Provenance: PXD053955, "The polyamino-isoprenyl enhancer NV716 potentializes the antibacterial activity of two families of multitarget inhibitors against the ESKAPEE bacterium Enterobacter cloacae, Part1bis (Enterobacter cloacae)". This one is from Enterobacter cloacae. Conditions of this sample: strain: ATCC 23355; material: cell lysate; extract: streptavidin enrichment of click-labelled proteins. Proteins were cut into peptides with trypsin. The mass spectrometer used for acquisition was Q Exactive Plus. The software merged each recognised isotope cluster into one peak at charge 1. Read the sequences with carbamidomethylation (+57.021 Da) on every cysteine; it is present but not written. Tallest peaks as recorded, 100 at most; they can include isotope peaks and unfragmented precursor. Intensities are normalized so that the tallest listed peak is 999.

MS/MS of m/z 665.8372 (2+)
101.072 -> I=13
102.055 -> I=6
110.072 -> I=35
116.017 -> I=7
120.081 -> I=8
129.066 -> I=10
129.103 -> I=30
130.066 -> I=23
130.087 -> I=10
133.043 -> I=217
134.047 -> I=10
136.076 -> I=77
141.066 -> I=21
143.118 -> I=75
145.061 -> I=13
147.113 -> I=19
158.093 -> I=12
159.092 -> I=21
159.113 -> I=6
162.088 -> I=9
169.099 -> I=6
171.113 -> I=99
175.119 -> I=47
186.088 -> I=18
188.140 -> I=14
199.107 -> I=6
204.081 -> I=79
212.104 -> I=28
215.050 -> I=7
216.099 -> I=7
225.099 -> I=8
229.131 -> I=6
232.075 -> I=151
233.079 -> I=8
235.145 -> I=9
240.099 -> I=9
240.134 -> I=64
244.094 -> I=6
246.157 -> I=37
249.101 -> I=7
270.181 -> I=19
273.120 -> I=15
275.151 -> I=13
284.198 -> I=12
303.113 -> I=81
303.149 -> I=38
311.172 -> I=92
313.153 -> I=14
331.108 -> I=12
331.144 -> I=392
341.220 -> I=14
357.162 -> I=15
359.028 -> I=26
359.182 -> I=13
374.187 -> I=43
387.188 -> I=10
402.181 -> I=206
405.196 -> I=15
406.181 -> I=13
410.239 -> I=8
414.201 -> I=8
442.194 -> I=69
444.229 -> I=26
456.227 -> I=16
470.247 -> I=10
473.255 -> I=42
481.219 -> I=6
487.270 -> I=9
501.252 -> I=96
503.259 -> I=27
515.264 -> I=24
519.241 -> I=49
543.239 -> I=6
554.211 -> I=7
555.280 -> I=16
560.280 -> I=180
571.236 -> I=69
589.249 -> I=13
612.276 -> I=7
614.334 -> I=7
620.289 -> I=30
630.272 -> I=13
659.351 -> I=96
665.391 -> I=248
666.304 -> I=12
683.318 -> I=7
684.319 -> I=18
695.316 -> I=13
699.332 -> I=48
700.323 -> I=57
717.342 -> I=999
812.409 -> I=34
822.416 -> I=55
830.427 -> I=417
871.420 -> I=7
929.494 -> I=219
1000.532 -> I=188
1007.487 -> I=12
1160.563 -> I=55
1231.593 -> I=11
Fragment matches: [(147.113, "y1"), (405.196, "y3"), (519.241, "y4"), (620.289, "y5"), (717.342, "y6"), (830.427, "y7"), (929.494, "y8"), (1000.532, "y9"), (1160.563, "y10"), (1231.593, "y11"), (171.113, "b2"), (331.144, "b3"), (402.181, "b4"), (501.252, "b5"), (614.334, "b6"), (129.103, "y1-H2O"), (130.087, "y1-NH3"), (387.188, "y3-H2O"), (699.332, "y6-H2O"), (812.409, "y7-H2O"), (143.118, "a2"), (303.149, "a3"), (374.187, "a4"), (473.255, "a5"), (199.107, "internal PT"), (204.081, "internal AC-CO"), (216.099, "internal TN"), (232.075, "internal AC"), (244.094, "internal NE"), (284.198, "internal AVI"), (303.113, "internal ACA"), (313.153, "internal PTN"), (442.194, "internal PTNE"), (444.229, "internal CAVI"), (571.236, "internal PTNEE"), (102.055, "immonium E"), (133.043, "immonium C(cam)"), (134.047, "immonium C(cam) M+1"), (233.079, "internal AC M+1")]
Suggested sequence: VACAVIPTNEEK
Est. probability: 99%
PTMs: only the fixed ones; Calculated mass: 1329.6599 Da; Precursor mass error: -0.0 ppm; Matched intensity: 71%; Bonds covered: 10 of 11; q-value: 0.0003; Source protein: Propionate kinase (tdcD, A0A0M7E0L0); Order taken from the database: none